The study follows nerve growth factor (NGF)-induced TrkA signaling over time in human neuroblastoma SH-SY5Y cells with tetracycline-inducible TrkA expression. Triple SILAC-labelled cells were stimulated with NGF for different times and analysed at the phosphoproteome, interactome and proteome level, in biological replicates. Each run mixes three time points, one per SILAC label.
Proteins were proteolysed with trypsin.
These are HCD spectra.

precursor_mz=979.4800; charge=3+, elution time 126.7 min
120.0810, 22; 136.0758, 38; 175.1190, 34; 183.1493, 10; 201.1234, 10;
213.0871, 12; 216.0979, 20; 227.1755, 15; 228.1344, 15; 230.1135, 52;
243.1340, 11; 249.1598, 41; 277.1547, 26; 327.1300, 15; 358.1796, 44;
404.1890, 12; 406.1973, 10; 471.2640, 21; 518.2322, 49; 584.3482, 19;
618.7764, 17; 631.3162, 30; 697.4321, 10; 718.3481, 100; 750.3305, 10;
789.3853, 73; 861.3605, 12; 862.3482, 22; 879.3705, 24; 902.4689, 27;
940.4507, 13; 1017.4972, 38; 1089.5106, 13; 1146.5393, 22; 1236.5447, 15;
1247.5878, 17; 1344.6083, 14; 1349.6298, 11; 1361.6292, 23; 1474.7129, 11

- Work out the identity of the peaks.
  175.1190 (y1 +R); 404.1890 (y3 +ND); 518.2322 (y4 +N); 631.3162 (y5 +L); 718.3481 (y6 +S); 789.3853 (y7 +A); 902.4689 (y8 +L); 1017.4972 (y9 +D); 1146.5393 (y10 +E); 1247.5878 (y11 +T); 1361.6292 (y12 +N); 1474.7129 (y13 +L); 277.1547 (b2 +YL); 406.1973 (b3 +E); 750.3305 (b6 +NTE); 879.3705 (b7 +E); 1089.5106 (b9 +PI); 1236.5447 (b10 +M[+15.9949]); 1349.6298 (b11 +I); 1344.6083 (y12-NH3); 861.3605 (b7-H2O); 862.3482 (b7-NH3); 249.1598 (a2); 201.1234 (int SL); 216.0979 (int NT); 227.1755 (int IL); 228.1344 (int LN); 243.1340 (int LE); 358.1796 (int PIM[+15.9949]); 471.2640 (int PIM[+15.9949]I); 584.3482 (int PIM[+15.9949]IL); 697.4321 (int PIM[+15.9949]ILL); 136.0758 (Imm-Y)

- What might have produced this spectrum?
  #1 YLENTEEPIM[+15.9949]ILLNTEDLASLNNDR 99%

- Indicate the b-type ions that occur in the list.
  b2, b3, b6, b7, b9, b10 and b11.

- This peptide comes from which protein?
  Retrotransposon-like protein 1 (RTL1, A6NKG5), residues 937 to 961.

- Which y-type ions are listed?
  y1, y3, y4, y5, y6, y7, y8, y9, y10, y11, y12 and y13.